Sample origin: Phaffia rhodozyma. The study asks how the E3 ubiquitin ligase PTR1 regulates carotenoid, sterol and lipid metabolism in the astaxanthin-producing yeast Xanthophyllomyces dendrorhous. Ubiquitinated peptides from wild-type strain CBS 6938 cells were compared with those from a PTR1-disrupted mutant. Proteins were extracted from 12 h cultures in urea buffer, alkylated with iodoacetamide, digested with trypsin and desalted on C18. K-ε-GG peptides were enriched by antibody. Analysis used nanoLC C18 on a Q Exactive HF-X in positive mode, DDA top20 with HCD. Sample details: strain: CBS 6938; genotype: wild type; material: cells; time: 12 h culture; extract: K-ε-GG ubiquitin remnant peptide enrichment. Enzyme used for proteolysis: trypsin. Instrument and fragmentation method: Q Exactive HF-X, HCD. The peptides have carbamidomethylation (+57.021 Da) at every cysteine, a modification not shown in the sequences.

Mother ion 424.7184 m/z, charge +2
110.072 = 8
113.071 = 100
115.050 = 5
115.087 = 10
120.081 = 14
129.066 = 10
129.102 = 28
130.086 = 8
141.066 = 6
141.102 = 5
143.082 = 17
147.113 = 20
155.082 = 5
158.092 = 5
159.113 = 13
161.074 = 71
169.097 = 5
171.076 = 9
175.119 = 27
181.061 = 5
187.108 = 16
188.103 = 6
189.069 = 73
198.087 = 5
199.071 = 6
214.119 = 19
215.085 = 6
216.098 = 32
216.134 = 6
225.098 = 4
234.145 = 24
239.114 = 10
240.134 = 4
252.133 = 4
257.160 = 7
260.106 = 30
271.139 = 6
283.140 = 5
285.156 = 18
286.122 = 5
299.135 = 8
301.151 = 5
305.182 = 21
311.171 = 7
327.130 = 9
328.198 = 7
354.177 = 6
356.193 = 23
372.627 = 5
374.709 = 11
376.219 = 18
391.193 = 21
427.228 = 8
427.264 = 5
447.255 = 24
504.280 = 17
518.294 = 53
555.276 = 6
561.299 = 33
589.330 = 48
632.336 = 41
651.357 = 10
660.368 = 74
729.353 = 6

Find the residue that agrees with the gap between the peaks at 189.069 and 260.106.
The gap is 71.037, which matches alanine (A), residue mass 71.037.

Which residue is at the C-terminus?
K, that is, lysine.

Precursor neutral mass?
847.422 Da, from (m/z − 1.00728) × 2.

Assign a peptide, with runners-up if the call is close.
GMAAAAAASK [confident]

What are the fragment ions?
115.087 = internal AA-CO, 129.102 = y1-H2O, 130.086 = y1-NH3, 143.082 = internal AA, 147.113 = y1, 161.074 = a2, 189.069 = b2, 214.119 = internal AAA, 216.134 = y2-H2O, 234.145 = y2, 260.106 = b3, 285.156 = internal AAAA, 301.151 = internal AAAS, 305.182 = y3, 376.219 = y4, 447.255 = y5, 518.294 = y6, 589.330 = y7, 660.368 = y8

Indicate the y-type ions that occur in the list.
y1, y2, y3, y4, y5, y6, y7 and y8.

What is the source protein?
Mitogen-activated protein kinase (A0A0F7SIF7), residues 1064 to 1073.